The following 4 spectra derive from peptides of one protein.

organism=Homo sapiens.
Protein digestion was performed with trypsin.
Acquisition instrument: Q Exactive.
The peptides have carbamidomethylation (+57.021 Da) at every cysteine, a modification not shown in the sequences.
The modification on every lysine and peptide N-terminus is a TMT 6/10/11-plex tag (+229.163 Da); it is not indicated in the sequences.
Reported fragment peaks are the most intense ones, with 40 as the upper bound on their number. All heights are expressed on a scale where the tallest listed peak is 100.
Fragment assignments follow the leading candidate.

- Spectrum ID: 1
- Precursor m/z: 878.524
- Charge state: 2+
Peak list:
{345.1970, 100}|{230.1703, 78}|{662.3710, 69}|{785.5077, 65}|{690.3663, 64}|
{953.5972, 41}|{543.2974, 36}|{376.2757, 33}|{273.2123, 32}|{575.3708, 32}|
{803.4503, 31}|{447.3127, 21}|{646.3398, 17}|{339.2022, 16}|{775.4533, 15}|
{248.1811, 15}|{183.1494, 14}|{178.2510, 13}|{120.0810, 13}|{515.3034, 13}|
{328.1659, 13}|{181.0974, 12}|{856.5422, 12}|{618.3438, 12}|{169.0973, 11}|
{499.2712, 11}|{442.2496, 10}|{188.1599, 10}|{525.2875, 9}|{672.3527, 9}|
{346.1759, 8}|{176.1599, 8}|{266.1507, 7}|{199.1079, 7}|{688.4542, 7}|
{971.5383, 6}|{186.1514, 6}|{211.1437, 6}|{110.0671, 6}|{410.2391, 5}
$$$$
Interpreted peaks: imm F at 120.0810, int. PA at 169.0973, int. PT-H2O at 181.0974, int. IP-CO at 183.1494, int. PT at 199.1079, int. IP at 211.1437, tag ion at 230.1703, int. PAP at 266.1507, int. PTF-H2O at 328.1659, int. PIQ at 339.2022, b1 at 345.1970, int. PTF at 346.1759, y1 at 376.2757, int. APIQ at 410.2391, b2 at 442.2496, y2 at 447.3127, a3 at 515.3034, b3-H2O at 525.2875, b3 at 543.2974, y3 at 575.3708, a4 at 662.3710, b4-H2O at 672.3527, y4 at 688.4542, b4 at 690.3663, a5 at 775.4533, y5 at 785.5077, b5 at 803.4503, y6 at 856.5422, y7 at 953.5972, b7 at 971.5383
Rank 1: DPTFIPAPIQAK
Confidence in the match: very strong, 99%
Also possible: none

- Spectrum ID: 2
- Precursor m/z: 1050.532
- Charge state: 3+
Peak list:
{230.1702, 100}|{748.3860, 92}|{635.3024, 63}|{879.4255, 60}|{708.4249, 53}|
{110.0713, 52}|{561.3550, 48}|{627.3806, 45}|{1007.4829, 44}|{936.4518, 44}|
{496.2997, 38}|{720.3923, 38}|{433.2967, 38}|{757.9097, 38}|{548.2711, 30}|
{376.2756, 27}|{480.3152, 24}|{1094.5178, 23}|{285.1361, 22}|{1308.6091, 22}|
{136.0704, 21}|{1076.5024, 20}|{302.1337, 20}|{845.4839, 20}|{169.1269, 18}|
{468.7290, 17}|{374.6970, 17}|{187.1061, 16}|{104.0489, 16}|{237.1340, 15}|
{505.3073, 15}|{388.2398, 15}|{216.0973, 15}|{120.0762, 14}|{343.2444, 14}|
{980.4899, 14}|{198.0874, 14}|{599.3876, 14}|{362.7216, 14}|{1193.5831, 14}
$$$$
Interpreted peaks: imm H at 110.0713, int. SV at 187.1061, int. NT-H2O at 198.0874, int. NT at 216.0973, tag ion at 230.1702, int. VH at 237.1340, int. HF at 285.1361, int. SVD at 302.1337, y1 at 376.2756, b2 at 388.2398, y2 at 433.2967, b3 at 548.2711, y3 at 561.3550, b4 at 635.3024, y4 at 708.4249, a5 at 720.3923, b5 at 748.3860, y5 at 845.4839, b6 at 879.4255, b7 at 936.4518, b8 at 1007.4829, b9-H2O at 1076.5024, b9 at 1094.5178, b10 at 1193.5831, b11 at 1308.6091
Rank 1: TGCSLMGASVDSTLAFNTYVHFQGK
Confidence in the match: very strong, 99%
Also possible: none

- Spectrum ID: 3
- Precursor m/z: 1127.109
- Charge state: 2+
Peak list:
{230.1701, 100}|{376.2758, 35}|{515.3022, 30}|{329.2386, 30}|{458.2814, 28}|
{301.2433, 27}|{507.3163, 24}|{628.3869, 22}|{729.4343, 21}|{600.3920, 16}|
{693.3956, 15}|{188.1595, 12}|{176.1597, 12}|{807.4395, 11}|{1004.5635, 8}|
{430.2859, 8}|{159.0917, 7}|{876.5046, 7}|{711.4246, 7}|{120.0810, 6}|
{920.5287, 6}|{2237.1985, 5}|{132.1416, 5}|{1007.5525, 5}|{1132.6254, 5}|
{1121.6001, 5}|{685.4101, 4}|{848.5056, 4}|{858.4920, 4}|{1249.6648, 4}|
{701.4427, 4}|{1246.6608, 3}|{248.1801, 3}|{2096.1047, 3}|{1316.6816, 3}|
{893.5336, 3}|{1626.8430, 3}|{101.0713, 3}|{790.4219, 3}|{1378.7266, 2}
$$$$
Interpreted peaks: imm Q at 101.0713, imm F at 120.0810, imm W at 159.0917, tag ion at 230.1701, a1 at 301.2433, b1 at 329.2386, y1 at 376.2758, a2 at 430.2859, b2 at 458.2814, y2 at 507.3163, b3 at 515.3022, a4 at 600.3920, b4 at 628.3869, y3 at 693.3956, a5 at 701.4427, b5-H2O at 711.4246, b5 at 729.4343, y4 at 807.4395, a6 at 848.5056, b6-H2O at 858.4920, b6 at 876.5046, y5 at 920.5287, b7 at 1004.5635, y6 at 1007.5525, y7 at 1121.6001, b8 at 1132.6254, b9 at 1246.6608, y8 at 1249.6648
Rank 1: VEGLTFQQNSLNWMK
Confidence in the match: very strong, 99%
Also possible: none

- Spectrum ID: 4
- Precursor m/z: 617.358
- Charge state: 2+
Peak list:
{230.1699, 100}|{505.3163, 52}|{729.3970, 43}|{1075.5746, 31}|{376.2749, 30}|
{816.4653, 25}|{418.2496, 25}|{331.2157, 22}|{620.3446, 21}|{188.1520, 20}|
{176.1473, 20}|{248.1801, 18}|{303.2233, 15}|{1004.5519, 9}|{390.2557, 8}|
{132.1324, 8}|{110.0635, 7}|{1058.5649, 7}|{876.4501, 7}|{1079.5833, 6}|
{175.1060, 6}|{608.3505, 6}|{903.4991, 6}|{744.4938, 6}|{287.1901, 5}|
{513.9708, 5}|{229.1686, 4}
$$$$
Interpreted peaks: tag ion at 230.1699, a1 at 303.2233, b1 at 331.2157, y1 at 376.2749, a2 at 390.2557, b2 at 418.2496, y2 at 505.3163, prec-H2O^2 at 608.3505, y3 at 620.3446, b5 at 729.3970, y5 at 816.4653, y6 at 903.4991
Rank 1: TSPVDEK
Confidence in the match: very strong, 99%
Also possible: none

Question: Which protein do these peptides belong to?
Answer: Angiotensinogen (AGT, P01019).

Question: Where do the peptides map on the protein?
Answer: DPTFIPAPIQAK (55-66), TSPVDEK (67-73), TGCSLMGASVDSTLAFNTYVHFQGK (254-278), VEGLTFQQNSLNWMK (347-361).

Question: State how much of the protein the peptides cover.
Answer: Coverage by residue: 59 of 476 (12%).